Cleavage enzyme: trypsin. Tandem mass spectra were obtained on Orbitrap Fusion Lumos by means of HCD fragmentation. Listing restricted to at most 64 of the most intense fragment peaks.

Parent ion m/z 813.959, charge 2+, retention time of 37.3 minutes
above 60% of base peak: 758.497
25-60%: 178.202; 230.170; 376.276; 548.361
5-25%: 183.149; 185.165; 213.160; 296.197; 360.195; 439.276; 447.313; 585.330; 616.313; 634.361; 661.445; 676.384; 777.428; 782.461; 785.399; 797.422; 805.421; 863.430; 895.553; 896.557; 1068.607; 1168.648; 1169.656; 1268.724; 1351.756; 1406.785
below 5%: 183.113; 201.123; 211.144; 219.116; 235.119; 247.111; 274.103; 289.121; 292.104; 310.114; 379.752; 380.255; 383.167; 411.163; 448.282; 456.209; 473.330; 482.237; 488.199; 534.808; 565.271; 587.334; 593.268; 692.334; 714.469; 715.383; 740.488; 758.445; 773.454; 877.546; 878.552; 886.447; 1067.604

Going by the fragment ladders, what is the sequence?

Precursor neutral mass is 1625.903 Da (m/z 813.959, charge state 2+).

y series | from C-terminus | start H2O + H+ (19.018):
y1 376.276: +357.258 = K(+229.16)
y2 447.313: +71.037 = A
y3 548.361: +101.048 = T
y4 661.445: +113.084 = L/I
y5 758.497: +97.052 = P
y6 895.553: +137.056 = H
y8 1067.604: +172.051 = a gap that could be D + G
y9 1168.648: +101.044 = T
From the last y ion up to MH+: 458.26 = an unassigned stretch

b ladder (N-terminus first), start = proton (1.007):
b2 213.160: +212.153 = a gap that could be L/I + V
b3 360.195: +147.035 = M(+15.99)

Given the precursor mass, the b ion at 360.195 and the y ion at 1168.648 break bonds that are 99.08 apart: V

That gives [212.153 Da]M[+15.9949]VT[172.051 Da]HPLTAK[+229.1629]; these steps do not settle the rest. Any L could be I.

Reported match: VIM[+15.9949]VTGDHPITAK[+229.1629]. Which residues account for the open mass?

VI weighs 212.152, for the gap of 212.153.
GD weighs 172.048, for the gap of 172.051.
Total: 1625.901 Da calculated, 1625.903 Da from the precursor.

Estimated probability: 0.99
Peak assignments: 183.113 [internal VT-H2O], 183.149 [internal PI-CO], 185.165 [a2], 201.123 [internal VT], 211.144 [internal PI], 213.160 [b2], 219.116 [internal M[+15.9949]V-CO], 230.170 [intact tag], 235.119 [internal HP], 247.111 [internal M[+15.9949]V], 274.103 [internal TGD], 296.197 [b3-CH4SO], 310.114 [internal GDH], 360.195 [b3], 376.276 [y1], 411.163 [internal TGDH], 439.276 [y6-H2O²⁺], 447.313 [y2], 448.282 [y6²⁺], 548.361 [y3], 634.361 [y10²⁺], 661.445 [y4], 740.488 [y5-H2O], 758.497 [y5], 805.421 [b8-CH4SO], 877.546 [y6-H2O], 895.553 [y6], 1067.604 [y8], 1168.648 [y9]